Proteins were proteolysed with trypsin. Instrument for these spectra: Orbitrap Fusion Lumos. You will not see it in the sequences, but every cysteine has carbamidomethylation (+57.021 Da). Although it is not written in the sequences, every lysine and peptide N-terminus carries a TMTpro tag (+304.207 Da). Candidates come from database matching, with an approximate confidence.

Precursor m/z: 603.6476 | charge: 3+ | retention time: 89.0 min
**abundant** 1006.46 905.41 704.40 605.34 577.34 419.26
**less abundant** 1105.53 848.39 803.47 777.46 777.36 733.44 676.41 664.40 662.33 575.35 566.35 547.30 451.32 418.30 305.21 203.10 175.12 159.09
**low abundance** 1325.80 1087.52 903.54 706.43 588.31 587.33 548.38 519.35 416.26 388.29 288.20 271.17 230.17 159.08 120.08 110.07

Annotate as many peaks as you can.
175.12 → y1 +R
288.20 → y2 +I
416.26 → y3 +Q
547.30 → y4 +M
662.33 → y5 +D
777.36 → y6 +D
848.39 → y7 +A
905.41 → y8 +G
1006.46 → y9 +T
1105.53 → y10 +V
419.26 → b1 +N
605.34 → b2 +W
704.40 → b3 +V
803.47 → b4 +V
271.17 → y2-NH3
1087.52 → y10-H2O
587.33 → b2-H2O
588.31 → b2-NH3
577.34 → a2
676.41 → a3
159.08 → internal TG
159.09 → imm(W)
305.21 → intact tag

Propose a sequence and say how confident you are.
NWVVTGADDMQIR
Estimated confidence: very high, 99%

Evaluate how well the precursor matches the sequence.
The theoretical value, m/z 603.6477, yields a relative error of -0.1 ppm.

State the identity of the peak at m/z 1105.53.
m/z 1105.53 corresponds to y10, i.e. the last 10 residues (VTGADDMQIR), charge 1+.

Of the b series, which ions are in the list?
b1, b2, b3 and b4.